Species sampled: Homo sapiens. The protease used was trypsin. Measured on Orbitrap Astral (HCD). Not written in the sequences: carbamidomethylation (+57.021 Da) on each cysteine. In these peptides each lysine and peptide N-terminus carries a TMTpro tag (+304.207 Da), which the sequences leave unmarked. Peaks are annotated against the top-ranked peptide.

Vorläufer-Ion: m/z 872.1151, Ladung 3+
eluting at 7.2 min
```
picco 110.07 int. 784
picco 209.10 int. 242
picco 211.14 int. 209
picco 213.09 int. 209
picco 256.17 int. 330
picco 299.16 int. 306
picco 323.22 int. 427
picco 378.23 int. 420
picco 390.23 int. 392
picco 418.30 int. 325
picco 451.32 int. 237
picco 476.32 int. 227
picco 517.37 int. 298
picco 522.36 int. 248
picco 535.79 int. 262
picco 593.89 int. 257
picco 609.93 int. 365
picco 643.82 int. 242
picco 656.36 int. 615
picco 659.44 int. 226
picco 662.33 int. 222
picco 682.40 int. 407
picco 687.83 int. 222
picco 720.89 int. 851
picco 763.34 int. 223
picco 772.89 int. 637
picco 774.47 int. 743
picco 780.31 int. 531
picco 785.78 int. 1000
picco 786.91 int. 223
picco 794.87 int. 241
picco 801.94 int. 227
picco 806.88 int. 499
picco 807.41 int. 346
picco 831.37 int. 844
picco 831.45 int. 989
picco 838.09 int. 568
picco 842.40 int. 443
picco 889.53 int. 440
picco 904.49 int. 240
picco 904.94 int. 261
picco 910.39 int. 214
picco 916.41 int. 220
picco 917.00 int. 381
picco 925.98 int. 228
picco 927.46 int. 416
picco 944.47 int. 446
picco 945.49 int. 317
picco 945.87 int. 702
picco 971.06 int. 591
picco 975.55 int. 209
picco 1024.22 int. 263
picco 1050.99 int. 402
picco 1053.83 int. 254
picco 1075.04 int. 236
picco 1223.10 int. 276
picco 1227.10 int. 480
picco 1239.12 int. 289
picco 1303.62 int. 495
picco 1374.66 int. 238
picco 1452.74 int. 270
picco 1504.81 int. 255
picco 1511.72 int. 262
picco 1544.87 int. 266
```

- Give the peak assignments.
  - y7, 807.41
- y8 +H, 944.47
- y11 +EMV, 1303.62
- y12 +A, 1374.66
- y12++, 687.83
- y13 +H, 1511.72
- y14++ +T, 806.88
- b1 +I, 418.30
- b4 +LAG, 659.44
- b5 +D, 774.47
- b10++, 656.36
- b11++ +E, 720.89
- imm(H), 110.07

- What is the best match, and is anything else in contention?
  1) ILAGDVETHAEMVHSAFQAQR: confident

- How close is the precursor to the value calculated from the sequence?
  We calculate m/z 872.1171, so the error is -2.3 ppm.

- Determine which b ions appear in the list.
  b1, b4, b5, b10 and b11.

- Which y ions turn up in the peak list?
  y7, y8, y11, y12, y13 and y14.

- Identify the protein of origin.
  Adenylyl cyclase-associated protein 2 (CAP2, P40123), residues 66 to 86.